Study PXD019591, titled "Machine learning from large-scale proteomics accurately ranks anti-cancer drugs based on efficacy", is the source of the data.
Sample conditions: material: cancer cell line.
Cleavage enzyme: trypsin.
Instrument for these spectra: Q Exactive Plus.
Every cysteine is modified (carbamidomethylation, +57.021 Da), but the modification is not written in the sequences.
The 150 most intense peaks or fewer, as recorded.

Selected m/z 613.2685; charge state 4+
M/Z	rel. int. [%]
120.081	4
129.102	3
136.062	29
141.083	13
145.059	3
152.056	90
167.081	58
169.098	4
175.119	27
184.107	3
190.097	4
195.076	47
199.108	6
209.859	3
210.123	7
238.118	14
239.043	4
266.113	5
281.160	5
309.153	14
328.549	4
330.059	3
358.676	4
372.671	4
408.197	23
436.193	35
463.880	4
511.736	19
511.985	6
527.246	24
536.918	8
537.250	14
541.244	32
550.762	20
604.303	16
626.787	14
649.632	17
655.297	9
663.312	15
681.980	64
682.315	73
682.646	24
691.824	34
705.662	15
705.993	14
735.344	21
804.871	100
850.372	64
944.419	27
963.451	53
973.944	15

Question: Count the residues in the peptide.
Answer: The peptide has 24 residues.

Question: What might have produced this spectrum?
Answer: AS[Phospho]PAPGSGHPEGPGAHLDMNSLDR [0.99]

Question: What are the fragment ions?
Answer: {"145.059": "internal GS", "169.098": "internal PA", "175.119": "y1", "238.118": "b3-H3PO4", "239.043": "b2", "309.153": "b4-H3PO4", "372.671": "b9-H3PO4 2+", "436.193": "internal PGSGH", "536.918": "y15 3+", "537.250": "y15 3+ isotope", "550.762": "y9 2+", "604.303": "y5", "626.787": "b15-H3PO4 2+", "649.632": "y19 3+", "663.312": "y12 2+", "681.980": "y20 3+", "682.315": "y20 3+ isotope", "682.646": "y20 3+ 2nd isotope", "691.824": "y13 2+", "705.662": "y21 3+", "705.993": "y21 3+ isotope", "735.344": "y6", "804.871": "y15 2+", "850.372": "y7", "963.451": "y8", "973.944": "y19 2+"}

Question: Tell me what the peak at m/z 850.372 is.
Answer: The peak at m/z 850.372 belongs to y7, i.e. the last 7 residues (DMNSLDR), charge 1+.

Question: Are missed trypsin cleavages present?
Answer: Zero.

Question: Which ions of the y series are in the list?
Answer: y1, y5, y6, y7, y8, y9, y12, y13, y15, y19, y20 and y21.

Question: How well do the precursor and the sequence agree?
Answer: The m/z calculates to 613.2693, so the error is -1.3 ppm.